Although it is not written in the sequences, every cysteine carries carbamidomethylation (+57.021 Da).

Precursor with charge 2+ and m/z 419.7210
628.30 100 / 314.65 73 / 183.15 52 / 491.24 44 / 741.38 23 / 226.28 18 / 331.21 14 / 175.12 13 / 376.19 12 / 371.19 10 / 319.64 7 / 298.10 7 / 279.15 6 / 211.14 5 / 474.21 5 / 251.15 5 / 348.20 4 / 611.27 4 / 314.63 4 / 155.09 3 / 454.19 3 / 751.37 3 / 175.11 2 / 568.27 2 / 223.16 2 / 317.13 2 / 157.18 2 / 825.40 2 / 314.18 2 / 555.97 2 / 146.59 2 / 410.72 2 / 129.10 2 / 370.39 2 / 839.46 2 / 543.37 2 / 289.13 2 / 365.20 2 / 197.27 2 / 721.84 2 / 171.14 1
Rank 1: PIHCGVR, 99%
Chemical formula: C35H59N13O9S; Calculated monoisotopic mass: 837.4279 Da; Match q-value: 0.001; Precursor neutral mass: 837.427 Da
Explained peaks: 628.30 [y5], 314.65 [y5^2], 183.15 [a2], 491.24 [y4], 741.38 [y6], 331.21 [y3], 175.12 [y1], 371.19 [y6^2], 298.10 [int HC], 211.14 [b2], 474.21 [y4-17], 251.15 [int IH], 348.20 [b3], 611.27 [y5-17], 454.19 [int HCGV], 223.16 [int IH-28], 317.13 [int CGV], 314.18 [y3-17], 410.72 [parent-18^2]

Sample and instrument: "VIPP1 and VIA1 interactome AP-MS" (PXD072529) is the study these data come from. Species in the dataset: Synechocystis sp. PCC 6803 and Chlamydomonas reinhardtii. Digitonin lysis, anti-VIPP1 (Protein A Dynabeads) or anti-FLAG M2 immunoprecipitation, SDS-PAGE, in-gel reduction, alkylation and trypsin digestion; nano-LC C18 with Orbitrap Exploris 480 FAIMS DDA or Orbitrap Astral DIA. Sample details: extract: co-immunoprecipitation eluate, in-gel trypsin digest. Digestion enzyme: trypsin. These are HCD spectra.